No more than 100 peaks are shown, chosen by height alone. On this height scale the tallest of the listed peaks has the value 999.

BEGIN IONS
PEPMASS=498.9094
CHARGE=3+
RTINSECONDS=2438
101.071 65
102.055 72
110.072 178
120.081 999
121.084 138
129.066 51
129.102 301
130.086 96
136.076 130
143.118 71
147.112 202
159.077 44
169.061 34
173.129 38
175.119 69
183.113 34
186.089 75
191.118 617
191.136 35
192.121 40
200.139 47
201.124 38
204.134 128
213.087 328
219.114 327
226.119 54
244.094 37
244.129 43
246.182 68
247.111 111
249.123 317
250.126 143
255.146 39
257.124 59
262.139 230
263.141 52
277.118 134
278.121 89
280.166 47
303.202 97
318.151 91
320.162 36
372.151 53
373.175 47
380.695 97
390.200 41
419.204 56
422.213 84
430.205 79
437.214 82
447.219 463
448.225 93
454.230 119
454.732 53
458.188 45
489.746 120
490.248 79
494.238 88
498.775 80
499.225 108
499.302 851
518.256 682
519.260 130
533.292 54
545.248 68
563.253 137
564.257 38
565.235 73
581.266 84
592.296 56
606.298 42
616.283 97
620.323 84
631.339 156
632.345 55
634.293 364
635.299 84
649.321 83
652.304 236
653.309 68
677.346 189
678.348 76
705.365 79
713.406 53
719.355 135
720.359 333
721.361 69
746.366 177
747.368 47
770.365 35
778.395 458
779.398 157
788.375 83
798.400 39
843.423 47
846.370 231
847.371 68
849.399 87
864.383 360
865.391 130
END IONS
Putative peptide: EAVHGSAPDIAGQDK, 99%
Modifications: none
Calculated monoisotopic mass: 1493.7110 Da
Matched intensity: 42%
Bond coverage: 11 of 14
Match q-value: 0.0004
Labelled peaks: 101.071 (immonium Q), 102.055 (a1+), 110.072 (immonium H), 129.102 (y1-H2O+), 130.086 (y1-NH3+), 147.112 (y1+), 219.114 (b4++), 244.129 (y2-H2O+), 257.124 (AGQ internal), 262.139 (y2+), 263.141 (y2+ 13C), 372.151 (AGQD internal), 373.175 (y3-NH3+), 390.200 (y3+), 419.204 (b4-H2O+), 422.213 (y8++), 437.214 (b4+), 447.219 (y4+), 448.225 (y4+ 13C), 454.230 (PDIAG internal), 494.238 (b5+), 518.256 (y5+), 519.260 (y5+ 13C), 563.253 (b6-H2O+), 564.257 (b6-H2O+ 13C), 581.266 (b6+), 631.339 (y6+), 632.345 (y6+ 13C), 634.293 (b7-H2O+), 635.299 (b7-H2O+ 13C), 652.304 (b7+), 653.309 (b7+ 13C), 746.366 (y7+), 747.368 (y7+ 13C), 843.423 (y8+), 846.370 (b9-H2O+), 847.371 (b9-H2O+ 13C), 864.383 (b9+), 865.391 (b9+ 13C)

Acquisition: Digestion of the proteins employed trypsin. The peptide ions were fragmented by HCD.